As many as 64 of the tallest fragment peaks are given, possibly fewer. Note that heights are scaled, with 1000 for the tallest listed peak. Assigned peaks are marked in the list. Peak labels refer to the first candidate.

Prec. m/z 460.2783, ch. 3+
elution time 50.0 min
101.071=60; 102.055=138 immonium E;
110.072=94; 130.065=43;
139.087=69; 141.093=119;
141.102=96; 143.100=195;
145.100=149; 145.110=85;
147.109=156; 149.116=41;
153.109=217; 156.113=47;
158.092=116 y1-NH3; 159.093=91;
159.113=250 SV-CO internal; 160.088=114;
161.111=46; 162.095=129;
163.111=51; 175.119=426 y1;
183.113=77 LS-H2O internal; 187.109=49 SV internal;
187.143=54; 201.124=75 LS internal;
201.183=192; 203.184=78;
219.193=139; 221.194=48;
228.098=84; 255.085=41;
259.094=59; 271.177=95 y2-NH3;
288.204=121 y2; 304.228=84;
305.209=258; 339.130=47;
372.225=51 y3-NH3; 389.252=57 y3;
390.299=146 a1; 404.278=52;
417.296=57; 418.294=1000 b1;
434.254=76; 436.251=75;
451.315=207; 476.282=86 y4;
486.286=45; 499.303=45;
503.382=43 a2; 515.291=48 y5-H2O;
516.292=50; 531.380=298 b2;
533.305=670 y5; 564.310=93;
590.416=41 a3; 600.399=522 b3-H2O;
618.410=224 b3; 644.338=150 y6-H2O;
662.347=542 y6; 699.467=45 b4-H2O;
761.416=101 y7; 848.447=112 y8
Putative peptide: (itraq8)-LLSVEGSTLR - 0.99
Modified residues: an iTRAQ 8-plex tag on the N-terminus
Formula: C53[13C]7H107N16[15N]O19
Theoretical neutral mass: 1377.8134 Da
Explained intensity: 60%
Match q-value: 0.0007
Protein's organism: Homo sapiens
Observed mass: 1377.813 Da
Stretches of unproven order: none

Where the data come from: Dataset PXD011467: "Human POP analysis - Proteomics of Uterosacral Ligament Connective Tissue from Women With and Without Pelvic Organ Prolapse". The specimen is from Homo sapiens. Experimental condition: material: uterosacral ligament connective tissue. The digesting enzyme was trypsin. Tandem mass spectra were obtained on Q Exactive.